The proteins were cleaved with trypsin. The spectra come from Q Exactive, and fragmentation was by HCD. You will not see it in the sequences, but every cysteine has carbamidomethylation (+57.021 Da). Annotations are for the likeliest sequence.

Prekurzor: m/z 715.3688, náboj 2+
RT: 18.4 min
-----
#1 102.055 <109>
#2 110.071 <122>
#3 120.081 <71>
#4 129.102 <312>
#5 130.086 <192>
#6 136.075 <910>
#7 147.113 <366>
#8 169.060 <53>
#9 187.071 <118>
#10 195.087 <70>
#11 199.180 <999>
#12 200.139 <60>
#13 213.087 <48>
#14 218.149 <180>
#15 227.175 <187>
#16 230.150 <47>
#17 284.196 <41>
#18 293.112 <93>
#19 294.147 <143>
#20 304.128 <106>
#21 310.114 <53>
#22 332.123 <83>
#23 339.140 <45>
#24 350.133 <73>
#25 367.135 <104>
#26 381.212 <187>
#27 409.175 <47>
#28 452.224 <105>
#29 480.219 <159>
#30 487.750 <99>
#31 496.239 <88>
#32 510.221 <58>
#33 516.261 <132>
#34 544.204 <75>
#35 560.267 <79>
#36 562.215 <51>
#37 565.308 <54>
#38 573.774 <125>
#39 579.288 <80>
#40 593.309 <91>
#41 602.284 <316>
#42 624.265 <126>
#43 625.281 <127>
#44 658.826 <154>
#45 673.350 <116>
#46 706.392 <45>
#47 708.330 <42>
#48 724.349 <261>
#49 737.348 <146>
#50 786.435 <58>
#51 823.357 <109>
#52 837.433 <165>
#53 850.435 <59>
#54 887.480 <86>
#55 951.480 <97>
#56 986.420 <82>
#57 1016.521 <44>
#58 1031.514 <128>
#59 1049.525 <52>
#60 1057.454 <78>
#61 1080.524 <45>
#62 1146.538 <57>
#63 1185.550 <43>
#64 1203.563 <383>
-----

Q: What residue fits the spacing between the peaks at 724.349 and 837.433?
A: Here the gap is 113.084, a match for leucine or isoleucine (L/I) with its residue mass of 113.084.

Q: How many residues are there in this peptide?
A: The peptide is 13 residues long.

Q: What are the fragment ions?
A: 199.180 (a2), 136.075 (imm. Y), 1203.563 (y11), 147.113 (y1), 602.284 (y11^2), 129.102 (y1-H2O), 724.349 (y6), 130.086 (y1-NH3), 381.212 (y3), 227.175 (b2), 218.149 (y2), 837.433 (y7), 658.826 (y12^2), 516.261 (y9^2), 1031.514 (y9), 625.281 (y5), 573.774 (y10^2), 110.071 (imm. H), 102.055 (imm. E), 367.135 (int GN[+0.9840]GH), 487.750 (y8^2), 593.309 (b6), 496.239 (y4), 350.133 (int DYA), 195.087 (int GH), 200.139 (y2-H2O), 1146.538 (y10), 565.308 (a6), 310.114 (int N[+0.9840]GH), 1049.525 (b10), 706.392 (b7), 1185.550 (y11-H2O), 284.196 (b3)

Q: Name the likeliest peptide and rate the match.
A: LIGN[+0.9840]GHIVEDYAK
P(correct): 99%

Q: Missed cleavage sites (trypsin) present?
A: There are none.

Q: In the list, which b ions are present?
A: b2, b3, b6, b7 and b10.

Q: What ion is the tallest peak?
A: What appears at m/z 199.180 is a2, namely the first 2 residues (LI), charge 1+, minus CO.